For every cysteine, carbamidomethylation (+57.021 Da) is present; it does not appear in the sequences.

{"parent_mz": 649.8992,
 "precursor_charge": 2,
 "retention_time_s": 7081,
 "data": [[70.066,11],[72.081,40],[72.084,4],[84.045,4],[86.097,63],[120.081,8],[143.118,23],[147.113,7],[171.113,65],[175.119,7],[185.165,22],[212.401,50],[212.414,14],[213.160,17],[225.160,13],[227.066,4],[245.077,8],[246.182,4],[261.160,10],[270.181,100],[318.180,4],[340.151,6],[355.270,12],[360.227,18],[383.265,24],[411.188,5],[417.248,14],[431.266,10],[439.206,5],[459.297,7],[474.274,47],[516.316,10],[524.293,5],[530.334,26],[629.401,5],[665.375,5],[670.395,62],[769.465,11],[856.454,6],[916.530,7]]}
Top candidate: AVVIFVPVPMVK (99%)
PTMs: none; Mass error: +0.5 ppm; Intensity explained: 78%; Measured neutral mass: 1297.784 Da
What each peak is: b3 (270.18); b2 (171.11); imm. L/I (86.10); y6 (670.40); y4 (474.27); imm. V (72.08); b5 (530.33); b4 (383.27); a2 (143.12); internal VI-CO (185.17); internal VIF (360.23); internal VI (213.16); a4 (355.27); y7 (769.47); imm. P (70.07); internal IF (261.16); imm. F (120.08); y1 (147.11); y8 (916.53); internal VVIF (459.30); b6 (629.40); internal PVPMV (524.29); y2 (246.18)

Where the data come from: This sample is of Cryptococcus neoformans VNI origin. Experimental condition: strain: clinical isolate 2807 (VNI); material: cytoplasmic protein extract of yeast cells; medium: minimal medium. Proteolysis was carried out with trypsin. Tandem mass spectra were obtained on Q Exactive HF.